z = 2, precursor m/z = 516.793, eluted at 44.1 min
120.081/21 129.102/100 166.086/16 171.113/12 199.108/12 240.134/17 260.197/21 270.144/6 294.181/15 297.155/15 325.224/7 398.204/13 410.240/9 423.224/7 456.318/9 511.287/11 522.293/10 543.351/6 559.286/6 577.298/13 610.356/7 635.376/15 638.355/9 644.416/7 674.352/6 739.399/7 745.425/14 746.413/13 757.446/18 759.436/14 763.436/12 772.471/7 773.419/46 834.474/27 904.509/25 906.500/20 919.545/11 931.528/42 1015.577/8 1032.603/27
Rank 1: TPAQIVEKF
Confidence: very strong
Calculated mass: 1031.5651 Da
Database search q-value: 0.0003
Protein match: Protein transport protein Sec16B (SEC16B, Q96JE7)
Residues: 437-445
Species: Homo sapiens
Identified fragments: 931.528 [y8], 834.474 [y7], 120.081 [imm. F], 166.086 [y1], 294.181 [y2], 635.376 [y5], 297.155 [PAQ internal], 745.425 [y6-18], 398.204 [b4], 746.413 [y6-17], 199.108 [b2], 171.113 [a2], 763.436 [y6], 511.287 [b5], 522.293 [y4], 410.240 [PAQI internal], 638.355 [PAQIVE internal], 739.399 [b7], 610.356 [b6], 423.224 [y3], 270.144 [b3]
Looks chimeric with: KFDVSPVKI/2 at m/z 516.81, with 260.197 [y2], 456.318 [y4], 543.351 [y5], 577.298 [b5], 674.352 [b6], 757.446 [y7], 773.419 [b7], 904.509 [y8]

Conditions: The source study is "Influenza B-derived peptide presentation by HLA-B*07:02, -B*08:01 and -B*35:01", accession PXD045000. Sample: Homo sapiens. Sample details: strain: C1R.B*35:01; material: B-lymphoblastoid cells; genotype: transfected with HLA-B*35:01; treatment: uninfected; extract: HLA class I peptides immunopurified with W6/32 antibody; fraction: pool 1. Was there a digestion step? No, the peptides were measured without protease treatment. Data were collected on Q Exactive.